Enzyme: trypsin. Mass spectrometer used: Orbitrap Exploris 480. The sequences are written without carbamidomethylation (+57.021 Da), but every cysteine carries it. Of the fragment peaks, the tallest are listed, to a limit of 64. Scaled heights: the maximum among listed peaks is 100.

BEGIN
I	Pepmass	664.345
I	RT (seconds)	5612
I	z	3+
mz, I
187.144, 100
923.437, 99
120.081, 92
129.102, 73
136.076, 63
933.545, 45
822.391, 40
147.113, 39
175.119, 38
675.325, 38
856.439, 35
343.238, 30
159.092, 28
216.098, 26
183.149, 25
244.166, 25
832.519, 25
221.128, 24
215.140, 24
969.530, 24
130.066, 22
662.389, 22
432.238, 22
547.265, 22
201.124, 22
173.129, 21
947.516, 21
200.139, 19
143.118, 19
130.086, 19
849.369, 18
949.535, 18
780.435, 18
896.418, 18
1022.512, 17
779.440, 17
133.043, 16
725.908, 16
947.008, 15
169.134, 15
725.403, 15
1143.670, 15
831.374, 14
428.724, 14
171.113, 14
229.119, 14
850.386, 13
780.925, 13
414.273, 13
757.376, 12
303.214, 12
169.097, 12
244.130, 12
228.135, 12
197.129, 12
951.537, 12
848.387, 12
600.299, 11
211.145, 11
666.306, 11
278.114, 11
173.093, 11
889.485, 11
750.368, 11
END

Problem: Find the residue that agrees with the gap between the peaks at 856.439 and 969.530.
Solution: A gap of 113.091 fits leucine or isoleucine (L/I), residue mass 113.084.

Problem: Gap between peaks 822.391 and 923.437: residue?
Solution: The interval measures 101.046 and matches threonine (T), residue mass 101.048.

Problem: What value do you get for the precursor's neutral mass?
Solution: 1990.013 Da, from (m/z − 1.00728) × 3.

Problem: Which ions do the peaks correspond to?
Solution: 175.119 is y1; 432.238 is y3; 547.265 is y4; 675.325 is y5; 822.391 is y6; 923.437 is y7; 1022.512 is y8; 856.439 is b8; 428.724 is b8 2+; 969.530 is b9; 120.081 is F immonium; 159.092 is W immonium

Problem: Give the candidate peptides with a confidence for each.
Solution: VN[+0.9840]KEGVLDLVTFQDWAR [probable]

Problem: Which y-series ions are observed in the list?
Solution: y1, y3, y4, y5, y6, y7 and y8.

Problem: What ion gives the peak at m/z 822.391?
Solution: m/z 822.391 is labelled y6, which refers to the last 6 residues (FQDWAR), charge 1+.